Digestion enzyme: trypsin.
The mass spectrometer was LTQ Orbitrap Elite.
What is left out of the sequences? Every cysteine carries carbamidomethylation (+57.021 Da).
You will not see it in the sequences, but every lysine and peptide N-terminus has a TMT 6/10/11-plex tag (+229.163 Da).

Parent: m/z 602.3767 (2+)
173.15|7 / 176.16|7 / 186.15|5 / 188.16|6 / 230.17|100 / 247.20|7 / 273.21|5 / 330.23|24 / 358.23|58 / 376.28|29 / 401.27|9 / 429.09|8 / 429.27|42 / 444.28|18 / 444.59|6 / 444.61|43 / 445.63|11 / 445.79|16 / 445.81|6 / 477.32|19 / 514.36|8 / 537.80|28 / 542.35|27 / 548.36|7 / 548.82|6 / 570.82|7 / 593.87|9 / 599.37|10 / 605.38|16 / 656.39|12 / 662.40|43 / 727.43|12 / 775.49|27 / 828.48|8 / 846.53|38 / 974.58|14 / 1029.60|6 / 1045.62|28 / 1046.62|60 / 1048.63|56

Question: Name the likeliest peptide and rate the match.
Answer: QALGGATK
Probability correct: 99%
Other candidates: -

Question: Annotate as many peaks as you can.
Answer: 230.17 intact tag | 330.23 a1 | 358.23 b1 | 376.28 y1 | 401.27 a2 | 429.27 b2 | 477.32 y2 | 514.36 a3 | 542.35 b3 | 548.36 y3 | 593.87 precursor-NH3++ | 599.37 b4 | 605.38 y4 | 656.39 b5 | 662.40 y5 | 727.43 b6 | 775.49 y6 | 828.48 b7 | 846.53 y7

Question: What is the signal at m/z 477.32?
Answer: It is y2 at m/z 477.32: the last 2 residues (TK), charge 1+.